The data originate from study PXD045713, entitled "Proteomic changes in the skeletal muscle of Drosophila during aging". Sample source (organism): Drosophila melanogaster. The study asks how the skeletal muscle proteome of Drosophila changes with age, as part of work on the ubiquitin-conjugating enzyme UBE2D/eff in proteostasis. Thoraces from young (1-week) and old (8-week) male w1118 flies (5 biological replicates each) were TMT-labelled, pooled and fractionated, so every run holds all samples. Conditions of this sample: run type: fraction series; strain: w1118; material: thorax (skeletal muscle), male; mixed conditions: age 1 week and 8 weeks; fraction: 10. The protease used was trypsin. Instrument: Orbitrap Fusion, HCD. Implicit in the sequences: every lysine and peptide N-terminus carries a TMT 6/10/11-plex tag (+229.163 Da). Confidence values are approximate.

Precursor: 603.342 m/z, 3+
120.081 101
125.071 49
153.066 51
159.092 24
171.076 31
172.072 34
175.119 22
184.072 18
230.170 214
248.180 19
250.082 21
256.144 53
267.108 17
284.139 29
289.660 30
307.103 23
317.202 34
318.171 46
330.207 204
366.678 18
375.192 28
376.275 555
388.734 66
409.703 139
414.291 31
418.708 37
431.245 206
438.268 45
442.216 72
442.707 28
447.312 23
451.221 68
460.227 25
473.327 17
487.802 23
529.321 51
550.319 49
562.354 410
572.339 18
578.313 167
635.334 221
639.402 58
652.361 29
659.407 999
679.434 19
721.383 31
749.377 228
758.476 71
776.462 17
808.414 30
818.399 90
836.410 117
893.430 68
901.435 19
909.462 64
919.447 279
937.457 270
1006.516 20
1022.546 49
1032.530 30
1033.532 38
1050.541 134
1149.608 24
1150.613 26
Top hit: SNFGNSTLVPWK
Confidence: 99%
Formula: C78[13C]8H132N18[15N]2O22; Theoretical neutral mass: 1807.0034 Da; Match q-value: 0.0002; Measured neutral mass: 1807.004 Da; Order not shown by the fragments: none
Explained peaks: y(3) at 659.41; y(1) at 376.28; y(2) at 562.35; b(7)-H2O at 919.45; b(7) at 937.46; b(5) at 749.38; b(4) at 635.33; intact tag at 230.17; b(2) at 431.25; y(3)++ at 330.21; b(3) at 578.31; b(8) at 1050.54; b(6) at 836.41; F immonium at 120.08; b(6)-H2O at 818.40; y(4) at 758.48; a(7) at 909.46; internal PW-CO at 256.14; a(8) at 1022.55; a(3) at 550.32; internal GN at 172.07; b(1) at 317.20; a(5) at 721.38; a(6) at 808.41; b(8)-H2O at 1032.53; internal PW at 284.14; b(9) iso1 at 1150.61; b(9) at 1149.61; W immonium at 159.09